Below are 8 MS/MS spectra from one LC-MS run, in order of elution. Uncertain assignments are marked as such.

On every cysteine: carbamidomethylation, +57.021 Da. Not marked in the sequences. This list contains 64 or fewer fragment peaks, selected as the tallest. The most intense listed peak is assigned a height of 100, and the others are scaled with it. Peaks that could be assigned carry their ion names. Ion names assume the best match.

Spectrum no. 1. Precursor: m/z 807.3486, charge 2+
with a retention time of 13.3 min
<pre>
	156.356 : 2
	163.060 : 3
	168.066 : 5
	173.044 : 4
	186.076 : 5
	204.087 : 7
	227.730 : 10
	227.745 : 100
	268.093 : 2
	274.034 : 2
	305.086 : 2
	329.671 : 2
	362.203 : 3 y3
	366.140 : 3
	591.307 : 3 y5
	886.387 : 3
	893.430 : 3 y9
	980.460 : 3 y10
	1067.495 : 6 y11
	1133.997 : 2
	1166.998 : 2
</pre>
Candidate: DTSNESSSGSATQNTK
Certainty: probable, 90%

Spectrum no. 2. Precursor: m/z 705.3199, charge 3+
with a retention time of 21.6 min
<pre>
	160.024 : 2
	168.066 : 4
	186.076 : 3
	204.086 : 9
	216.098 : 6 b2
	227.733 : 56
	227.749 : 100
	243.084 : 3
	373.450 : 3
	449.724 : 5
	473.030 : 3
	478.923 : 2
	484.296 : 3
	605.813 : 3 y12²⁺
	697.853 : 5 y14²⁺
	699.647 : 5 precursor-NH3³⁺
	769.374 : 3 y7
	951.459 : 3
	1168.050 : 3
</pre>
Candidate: SQENTCPSPASSVASHETPK
Certainty: uncertain, 60%

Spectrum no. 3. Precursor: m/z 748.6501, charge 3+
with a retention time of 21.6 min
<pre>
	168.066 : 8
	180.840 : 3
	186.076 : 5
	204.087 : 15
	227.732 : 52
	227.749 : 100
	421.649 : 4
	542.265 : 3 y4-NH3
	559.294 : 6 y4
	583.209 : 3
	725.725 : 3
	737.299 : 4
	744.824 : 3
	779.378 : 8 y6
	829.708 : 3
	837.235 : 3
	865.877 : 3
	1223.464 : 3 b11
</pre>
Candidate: TNYDHYGDAGENQGYQQQR
Certainty: uncertain, 60%

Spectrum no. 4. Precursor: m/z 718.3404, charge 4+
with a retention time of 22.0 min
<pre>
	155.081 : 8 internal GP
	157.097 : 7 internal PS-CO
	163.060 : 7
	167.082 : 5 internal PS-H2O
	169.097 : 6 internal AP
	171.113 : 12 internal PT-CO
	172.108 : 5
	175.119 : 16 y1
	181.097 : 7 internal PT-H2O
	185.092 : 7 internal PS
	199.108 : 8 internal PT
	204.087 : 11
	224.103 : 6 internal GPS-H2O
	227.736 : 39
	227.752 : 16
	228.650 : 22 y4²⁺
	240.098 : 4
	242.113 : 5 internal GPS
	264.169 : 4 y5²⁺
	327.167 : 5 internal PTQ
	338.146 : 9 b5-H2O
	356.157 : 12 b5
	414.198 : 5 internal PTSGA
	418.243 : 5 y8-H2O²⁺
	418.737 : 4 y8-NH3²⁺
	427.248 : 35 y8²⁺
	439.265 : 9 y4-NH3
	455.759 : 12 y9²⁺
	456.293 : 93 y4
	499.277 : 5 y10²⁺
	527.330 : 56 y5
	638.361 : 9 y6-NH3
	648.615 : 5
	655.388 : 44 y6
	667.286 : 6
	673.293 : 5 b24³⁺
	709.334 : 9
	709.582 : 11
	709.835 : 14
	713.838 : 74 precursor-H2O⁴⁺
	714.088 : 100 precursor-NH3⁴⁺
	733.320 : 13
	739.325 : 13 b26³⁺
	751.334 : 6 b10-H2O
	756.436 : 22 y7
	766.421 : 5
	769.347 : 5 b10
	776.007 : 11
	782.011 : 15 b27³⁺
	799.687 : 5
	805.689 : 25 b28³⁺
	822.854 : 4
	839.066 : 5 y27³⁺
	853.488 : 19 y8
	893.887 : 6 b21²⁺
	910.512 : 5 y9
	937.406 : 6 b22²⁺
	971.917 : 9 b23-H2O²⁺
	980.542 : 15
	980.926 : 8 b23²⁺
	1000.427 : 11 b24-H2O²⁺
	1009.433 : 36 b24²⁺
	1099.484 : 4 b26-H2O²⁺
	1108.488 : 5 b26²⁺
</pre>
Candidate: GGGPSPTSGAPSPSHHSSSGGSSGPTQAPALR
Certainty: probable, 90%

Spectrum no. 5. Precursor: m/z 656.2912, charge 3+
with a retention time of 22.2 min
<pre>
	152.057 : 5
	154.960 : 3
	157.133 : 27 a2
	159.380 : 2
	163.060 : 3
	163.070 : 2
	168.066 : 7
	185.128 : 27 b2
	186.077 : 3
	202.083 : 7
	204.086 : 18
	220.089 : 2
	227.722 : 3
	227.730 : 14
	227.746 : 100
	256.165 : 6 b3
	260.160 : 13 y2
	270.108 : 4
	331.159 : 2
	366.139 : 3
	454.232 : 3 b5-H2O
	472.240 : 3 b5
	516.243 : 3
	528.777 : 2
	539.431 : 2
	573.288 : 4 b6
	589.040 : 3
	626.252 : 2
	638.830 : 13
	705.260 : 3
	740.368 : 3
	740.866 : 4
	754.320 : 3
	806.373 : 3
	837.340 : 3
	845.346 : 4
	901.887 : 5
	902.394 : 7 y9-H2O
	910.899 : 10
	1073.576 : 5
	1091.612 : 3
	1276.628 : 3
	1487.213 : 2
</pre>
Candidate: ALASETNGTDSNGSNSSNIQ
Certainty: probable, 90%

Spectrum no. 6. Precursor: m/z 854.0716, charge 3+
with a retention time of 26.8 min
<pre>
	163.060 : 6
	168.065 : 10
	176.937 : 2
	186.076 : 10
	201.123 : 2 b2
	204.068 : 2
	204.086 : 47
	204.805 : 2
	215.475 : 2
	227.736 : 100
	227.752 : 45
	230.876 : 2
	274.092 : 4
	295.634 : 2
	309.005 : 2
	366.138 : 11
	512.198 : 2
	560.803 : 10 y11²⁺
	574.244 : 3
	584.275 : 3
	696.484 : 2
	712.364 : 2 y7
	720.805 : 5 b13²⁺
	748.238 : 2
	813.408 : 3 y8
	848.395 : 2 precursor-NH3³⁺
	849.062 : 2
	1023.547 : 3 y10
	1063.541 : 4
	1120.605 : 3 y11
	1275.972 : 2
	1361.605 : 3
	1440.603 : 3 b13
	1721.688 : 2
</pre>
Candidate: ISEEPDMHSTGQQPPLTGPGEQPK
Certainty: uncertain, 60%

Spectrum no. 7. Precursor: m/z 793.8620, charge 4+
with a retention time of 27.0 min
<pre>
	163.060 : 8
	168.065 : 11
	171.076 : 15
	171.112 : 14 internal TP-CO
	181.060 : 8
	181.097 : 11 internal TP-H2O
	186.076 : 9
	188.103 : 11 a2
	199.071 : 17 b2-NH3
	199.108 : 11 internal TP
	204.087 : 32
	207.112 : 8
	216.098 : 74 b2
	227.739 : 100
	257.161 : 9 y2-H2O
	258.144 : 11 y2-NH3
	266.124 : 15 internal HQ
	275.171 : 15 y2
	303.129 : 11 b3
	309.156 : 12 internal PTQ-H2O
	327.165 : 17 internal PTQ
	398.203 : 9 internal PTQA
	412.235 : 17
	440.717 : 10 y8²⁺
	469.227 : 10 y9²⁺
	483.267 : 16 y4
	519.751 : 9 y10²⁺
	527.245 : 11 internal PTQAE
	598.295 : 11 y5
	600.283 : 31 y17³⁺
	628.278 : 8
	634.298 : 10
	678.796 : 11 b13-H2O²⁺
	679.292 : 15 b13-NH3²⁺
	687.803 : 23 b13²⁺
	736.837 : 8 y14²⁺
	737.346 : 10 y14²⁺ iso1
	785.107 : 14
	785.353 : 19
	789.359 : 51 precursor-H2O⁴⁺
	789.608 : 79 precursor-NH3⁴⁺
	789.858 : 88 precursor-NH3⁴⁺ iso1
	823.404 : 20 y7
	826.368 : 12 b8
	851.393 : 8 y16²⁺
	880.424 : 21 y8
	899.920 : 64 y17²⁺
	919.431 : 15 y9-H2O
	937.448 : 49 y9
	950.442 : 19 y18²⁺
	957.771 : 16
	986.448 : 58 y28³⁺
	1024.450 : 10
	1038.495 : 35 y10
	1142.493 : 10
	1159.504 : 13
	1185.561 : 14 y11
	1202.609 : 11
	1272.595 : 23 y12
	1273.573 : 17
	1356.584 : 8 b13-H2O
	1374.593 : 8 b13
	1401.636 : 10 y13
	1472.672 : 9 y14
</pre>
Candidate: TNSDSALHQSTMTPTQAESFTGGPQDAHQK
Certainty: secure, 99%

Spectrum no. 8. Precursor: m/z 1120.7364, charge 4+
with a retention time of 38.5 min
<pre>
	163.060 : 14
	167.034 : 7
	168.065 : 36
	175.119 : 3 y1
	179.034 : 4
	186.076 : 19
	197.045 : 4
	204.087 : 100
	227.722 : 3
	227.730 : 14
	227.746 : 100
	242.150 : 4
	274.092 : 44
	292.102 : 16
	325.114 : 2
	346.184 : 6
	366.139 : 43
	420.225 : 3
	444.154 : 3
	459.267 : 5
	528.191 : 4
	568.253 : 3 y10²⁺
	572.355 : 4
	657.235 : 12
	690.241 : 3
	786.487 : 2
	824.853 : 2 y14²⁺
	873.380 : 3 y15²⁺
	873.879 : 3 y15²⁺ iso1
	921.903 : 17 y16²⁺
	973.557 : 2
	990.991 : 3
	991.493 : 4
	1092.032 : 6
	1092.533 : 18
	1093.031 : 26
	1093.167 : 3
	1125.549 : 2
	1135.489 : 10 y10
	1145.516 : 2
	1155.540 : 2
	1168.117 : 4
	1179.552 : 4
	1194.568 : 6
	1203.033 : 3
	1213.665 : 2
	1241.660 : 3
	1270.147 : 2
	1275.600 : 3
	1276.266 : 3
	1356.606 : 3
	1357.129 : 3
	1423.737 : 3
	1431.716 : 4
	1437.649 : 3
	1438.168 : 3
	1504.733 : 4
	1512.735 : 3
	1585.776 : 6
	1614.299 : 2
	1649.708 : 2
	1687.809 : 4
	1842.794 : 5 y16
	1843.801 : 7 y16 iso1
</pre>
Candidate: QCACAEDQVLDADGVTCLANPSYVPPPQCQPGEFACANNR
Certainty: uncertain, 60%

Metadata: The peptides come from proteins digested with trypsin. Fragmentation was carried out by HCD.